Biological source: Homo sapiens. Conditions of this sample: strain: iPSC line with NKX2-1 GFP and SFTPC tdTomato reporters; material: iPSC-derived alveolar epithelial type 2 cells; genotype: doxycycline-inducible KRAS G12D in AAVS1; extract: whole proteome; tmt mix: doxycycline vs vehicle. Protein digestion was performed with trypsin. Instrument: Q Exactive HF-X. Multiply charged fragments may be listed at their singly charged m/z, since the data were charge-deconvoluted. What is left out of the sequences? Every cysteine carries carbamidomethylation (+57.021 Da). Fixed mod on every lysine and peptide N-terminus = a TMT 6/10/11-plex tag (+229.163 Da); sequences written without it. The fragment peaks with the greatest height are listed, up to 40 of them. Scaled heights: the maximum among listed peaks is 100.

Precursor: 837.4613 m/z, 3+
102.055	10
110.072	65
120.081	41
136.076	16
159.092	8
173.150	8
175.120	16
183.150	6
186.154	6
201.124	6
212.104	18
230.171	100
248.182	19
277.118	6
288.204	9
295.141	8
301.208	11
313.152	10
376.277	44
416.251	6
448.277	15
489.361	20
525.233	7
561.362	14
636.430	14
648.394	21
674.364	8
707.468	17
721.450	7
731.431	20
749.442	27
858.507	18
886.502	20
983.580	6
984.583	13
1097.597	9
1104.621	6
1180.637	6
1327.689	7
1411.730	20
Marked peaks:
mz,ion
376.28,y1
489.36,y2
636.43,y3
707.47,y4
983.58,y6
301.21,b1
448.28,b2
561.36,b3
648.39,b4
749.44,b5
886.50,b6
1097.60,b8
1327.69,b10
731.43,b5-H2O
1180.64,b9-H2O
721.45,a5
858.51,a6
201.12,int LS
212.10,int PN
277.12,int FE
295.14,int PNT-H2O
313.15,int PNT
102.06,immonium E
110.07,immonium H
120.08,immonium F
230.17,intact tag
Best match: AFLSTHPNTETVFEAFLK
Match probability: 0.99
Chemical formula: C112[13C]8H182N24[15N]2O32
Calculated mass: 2509.3623 Da
Share of listed intensity explained: 79%
Protein match: EKC/KEOPS complex subunit TP53RK (TP53RK, Q96S44)
Organism: Homo sapiens